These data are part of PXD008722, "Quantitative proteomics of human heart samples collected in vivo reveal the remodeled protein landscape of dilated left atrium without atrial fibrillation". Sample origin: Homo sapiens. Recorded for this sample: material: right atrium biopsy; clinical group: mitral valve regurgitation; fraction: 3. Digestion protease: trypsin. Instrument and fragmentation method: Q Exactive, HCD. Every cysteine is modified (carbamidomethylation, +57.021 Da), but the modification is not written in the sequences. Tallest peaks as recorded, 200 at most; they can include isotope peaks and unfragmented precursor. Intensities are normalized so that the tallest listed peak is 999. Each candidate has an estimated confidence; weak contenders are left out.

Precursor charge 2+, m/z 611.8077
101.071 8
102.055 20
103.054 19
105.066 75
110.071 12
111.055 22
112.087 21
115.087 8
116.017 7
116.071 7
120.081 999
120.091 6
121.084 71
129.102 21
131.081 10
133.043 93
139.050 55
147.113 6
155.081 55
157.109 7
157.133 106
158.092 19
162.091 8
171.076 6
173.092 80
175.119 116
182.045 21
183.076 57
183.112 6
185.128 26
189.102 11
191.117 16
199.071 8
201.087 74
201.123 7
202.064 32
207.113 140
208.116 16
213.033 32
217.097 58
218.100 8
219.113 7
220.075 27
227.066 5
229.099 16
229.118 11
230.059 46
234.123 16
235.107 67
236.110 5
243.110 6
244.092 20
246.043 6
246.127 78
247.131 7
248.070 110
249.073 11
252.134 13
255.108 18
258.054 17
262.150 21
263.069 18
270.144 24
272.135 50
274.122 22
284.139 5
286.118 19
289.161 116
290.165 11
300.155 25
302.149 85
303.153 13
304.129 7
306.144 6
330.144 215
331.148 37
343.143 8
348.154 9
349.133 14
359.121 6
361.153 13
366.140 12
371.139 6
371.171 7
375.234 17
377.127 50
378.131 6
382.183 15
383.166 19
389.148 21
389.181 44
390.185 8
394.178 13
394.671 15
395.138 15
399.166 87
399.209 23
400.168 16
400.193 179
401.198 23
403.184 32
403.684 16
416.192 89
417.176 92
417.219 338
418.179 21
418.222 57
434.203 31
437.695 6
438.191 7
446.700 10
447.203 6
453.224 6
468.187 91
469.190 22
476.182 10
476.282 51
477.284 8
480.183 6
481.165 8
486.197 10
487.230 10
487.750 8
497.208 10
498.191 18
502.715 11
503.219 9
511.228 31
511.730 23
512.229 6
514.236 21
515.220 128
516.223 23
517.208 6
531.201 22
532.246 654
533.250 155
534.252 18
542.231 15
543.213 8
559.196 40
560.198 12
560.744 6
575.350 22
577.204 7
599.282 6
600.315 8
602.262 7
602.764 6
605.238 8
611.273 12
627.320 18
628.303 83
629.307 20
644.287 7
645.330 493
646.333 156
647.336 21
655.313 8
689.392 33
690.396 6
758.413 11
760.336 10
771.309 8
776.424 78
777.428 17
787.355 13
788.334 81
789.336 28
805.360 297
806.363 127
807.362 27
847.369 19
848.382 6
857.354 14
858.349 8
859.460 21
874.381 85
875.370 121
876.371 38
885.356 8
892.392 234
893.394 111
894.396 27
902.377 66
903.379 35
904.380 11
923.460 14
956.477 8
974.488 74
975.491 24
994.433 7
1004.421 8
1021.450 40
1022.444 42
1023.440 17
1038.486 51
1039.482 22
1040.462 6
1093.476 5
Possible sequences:
#1 AIDM[+15.9949]SNVTLSR	probable
Mods: oxidation on M4 | Monoisotopic mass: 1221.6023 Da | Explained intensity: 9% | Cleavages seen: 9 of 10 | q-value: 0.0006 | From protein: Ryanodine receptor 2 (RYR2, Q92736) | Species: Homo sapiens
Peak assignments:
175.119	y(1)
157.133	a(2)
776.424	y(7)
974.488	y(9)-CH4SO
476.282	y(4)
1038.486	y(9)
689.392	y(6)
511.228	y(9)-NH3²⁺
185.128	b(2)
300.155	b(3)
975.491	y(9)-CH4SO 13C
511.730	y(9)-NH3²⁺ 13C
575.350	y(5)
1039.482	y(9) 13C
112.087	imm. R-NH3
859.460	y(8)-CH4SO
262.150	y(2)
158.092	y(1)-NH3
375.234	y(3)
777.428	y(7) 13C
923.460	y(8)
758.413	y(7)-H2O
477.284	y(4) 13C
157.109	y(1)-H2O
453.224	y(8)-H2O²⁺
512.229	y(9)-NH3²⁺ 13C2
690.396	y(6) 13C